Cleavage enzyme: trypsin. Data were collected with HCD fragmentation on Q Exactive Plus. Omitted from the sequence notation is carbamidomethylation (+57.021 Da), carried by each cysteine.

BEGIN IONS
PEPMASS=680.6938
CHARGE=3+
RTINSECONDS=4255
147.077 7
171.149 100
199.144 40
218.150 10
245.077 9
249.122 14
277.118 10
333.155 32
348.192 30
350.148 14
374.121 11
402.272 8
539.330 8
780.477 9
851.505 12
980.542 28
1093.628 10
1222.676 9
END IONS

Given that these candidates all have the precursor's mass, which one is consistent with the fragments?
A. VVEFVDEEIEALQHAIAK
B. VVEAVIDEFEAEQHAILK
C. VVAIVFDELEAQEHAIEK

Final answer: A, VVEFVDEEIEALQHAIAK.

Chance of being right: 0.99
Fragment annotation: 218.150 -> y2; 402.272 -> y4; 539.330 -> y5; 780.477 -> y7; 851.505 -> y8; 980.542 -> y9; 1093.628 -> y10; 1222.676 -> y11; 199.144 -> b2; 171.149 -> a2; 245.077 -> internal DE; 249.122 -> internal EF-CO; 277.118 -> internal EF; 374.121 -> internal DEE